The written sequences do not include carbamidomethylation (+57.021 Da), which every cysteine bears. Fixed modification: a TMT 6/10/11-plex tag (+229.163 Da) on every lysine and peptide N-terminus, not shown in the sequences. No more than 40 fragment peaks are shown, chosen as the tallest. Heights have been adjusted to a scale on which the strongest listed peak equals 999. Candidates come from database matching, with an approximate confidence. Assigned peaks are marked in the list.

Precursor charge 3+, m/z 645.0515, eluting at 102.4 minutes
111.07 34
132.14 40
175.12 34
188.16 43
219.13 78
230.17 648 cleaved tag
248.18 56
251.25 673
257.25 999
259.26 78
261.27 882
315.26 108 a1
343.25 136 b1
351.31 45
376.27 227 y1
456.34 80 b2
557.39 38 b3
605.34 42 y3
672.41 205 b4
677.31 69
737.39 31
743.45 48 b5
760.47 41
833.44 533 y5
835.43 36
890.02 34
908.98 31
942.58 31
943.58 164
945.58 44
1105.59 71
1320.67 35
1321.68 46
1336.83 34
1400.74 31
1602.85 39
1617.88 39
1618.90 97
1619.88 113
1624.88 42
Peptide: LITDAKPMNDK [high]
PTMs: only the fixed ones
Elemental formula: C77[13C]12H152N17[15N]3O24S
Error: +0.2 ppm
Intensity explained: 34%
Backbone bonds with an ion: 8 of 10
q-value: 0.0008
Species: Mytilus galloprovincialis
Order taken from the database: P7-M8, N9-D10

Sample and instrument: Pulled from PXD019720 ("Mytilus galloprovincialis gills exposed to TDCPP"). Origin (species): Mytilus galloprovincialis. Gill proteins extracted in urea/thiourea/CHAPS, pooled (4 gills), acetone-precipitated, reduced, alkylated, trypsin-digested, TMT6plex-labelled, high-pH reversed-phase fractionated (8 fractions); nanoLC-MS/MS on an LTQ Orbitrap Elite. Conditions of this sample: run type: fraction series; material: gills; mixed conditions: control, solvent control (acetone) and TDCPP 10 µg/L at 7 and 28 days; extract: high pH reversed-phase peptide fraction; fraction: fraction 6. Digested with trypsin. Mass spectrometer used: LTQ Orbitrap Elite.